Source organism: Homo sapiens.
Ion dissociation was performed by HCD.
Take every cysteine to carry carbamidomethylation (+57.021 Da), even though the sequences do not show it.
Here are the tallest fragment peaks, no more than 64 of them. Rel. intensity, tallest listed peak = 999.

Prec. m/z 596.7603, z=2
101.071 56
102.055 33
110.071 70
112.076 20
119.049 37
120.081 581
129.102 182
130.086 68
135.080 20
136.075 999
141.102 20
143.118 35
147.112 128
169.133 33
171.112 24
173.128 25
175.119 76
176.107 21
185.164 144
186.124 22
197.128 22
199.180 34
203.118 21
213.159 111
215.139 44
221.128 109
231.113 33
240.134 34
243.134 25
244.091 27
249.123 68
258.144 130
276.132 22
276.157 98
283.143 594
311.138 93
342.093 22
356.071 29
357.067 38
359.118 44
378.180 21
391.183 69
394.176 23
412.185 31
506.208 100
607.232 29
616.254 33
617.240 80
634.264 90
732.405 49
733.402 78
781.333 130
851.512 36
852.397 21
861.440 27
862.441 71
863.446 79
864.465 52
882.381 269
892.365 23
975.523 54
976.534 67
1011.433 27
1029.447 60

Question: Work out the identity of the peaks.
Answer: y1 +K (147.112); y2 +E (276.157); y3 +D (391.183); y4 +D (506.208); y5 +Q (634.264); y6 +F (781.333); y7 +T (882.381); y8 +F (1029.447); b2 +YF (311.138); b3 +T (412.185); y1-H2O (129.102); y1-NH3 (130.086); y2-H2O (258.144); y5-H2O (616.254); y5-NH3 (617.240); y8-H2O (1011.433); b3-H2O (394.176); a2 (283.143); internal FT-CO (221.128); internal FT-H2O (231.113); internal QD (244.091); internal FT (249.123); internal FQ (276.132); internal QDD (359.118); immonium Q (101.071); immonium E (102.055); immonium F (120.081); immonium Y (136.075)

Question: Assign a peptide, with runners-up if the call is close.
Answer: YFTFQDDEK (almost certain, 99%)